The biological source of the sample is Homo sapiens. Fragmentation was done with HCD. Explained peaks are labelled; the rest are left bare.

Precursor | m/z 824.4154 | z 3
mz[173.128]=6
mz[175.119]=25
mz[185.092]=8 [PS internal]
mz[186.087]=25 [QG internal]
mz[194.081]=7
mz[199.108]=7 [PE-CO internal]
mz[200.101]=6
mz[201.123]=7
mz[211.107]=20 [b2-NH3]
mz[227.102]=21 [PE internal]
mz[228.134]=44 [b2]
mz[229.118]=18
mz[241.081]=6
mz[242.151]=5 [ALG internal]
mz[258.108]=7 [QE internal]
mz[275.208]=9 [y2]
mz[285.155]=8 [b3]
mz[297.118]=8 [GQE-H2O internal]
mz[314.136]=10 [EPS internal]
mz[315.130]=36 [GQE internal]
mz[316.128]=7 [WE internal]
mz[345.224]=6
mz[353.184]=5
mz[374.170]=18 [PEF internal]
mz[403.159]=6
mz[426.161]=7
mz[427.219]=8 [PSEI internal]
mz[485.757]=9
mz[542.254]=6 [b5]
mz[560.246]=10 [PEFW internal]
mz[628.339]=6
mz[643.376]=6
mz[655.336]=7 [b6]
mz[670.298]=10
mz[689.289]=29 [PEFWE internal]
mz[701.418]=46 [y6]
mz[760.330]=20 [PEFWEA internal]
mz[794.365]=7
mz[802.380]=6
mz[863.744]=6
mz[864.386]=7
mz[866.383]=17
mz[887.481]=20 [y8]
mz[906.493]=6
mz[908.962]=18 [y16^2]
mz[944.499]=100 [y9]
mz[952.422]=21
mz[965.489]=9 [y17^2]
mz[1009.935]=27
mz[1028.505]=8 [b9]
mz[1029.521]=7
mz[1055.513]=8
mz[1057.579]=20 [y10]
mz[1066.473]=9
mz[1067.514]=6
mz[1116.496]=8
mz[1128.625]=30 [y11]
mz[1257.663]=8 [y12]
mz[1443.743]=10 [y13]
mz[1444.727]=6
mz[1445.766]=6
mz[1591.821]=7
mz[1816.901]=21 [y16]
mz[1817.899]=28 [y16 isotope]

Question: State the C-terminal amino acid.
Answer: That is lysine (K).

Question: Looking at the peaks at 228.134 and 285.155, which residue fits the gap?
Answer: The distance between the peaks is 57.021, which fits the residue mass of glycine (G), 57.021.

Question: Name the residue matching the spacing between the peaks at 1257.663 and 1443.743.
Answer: A residue mass of 186.079, that of tryptophan (W), matches the observed gap of 186.080.

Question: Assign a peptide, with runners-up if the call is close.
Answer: VQGQELPEFWEALGGEPSEIKK
Conf.: 0.99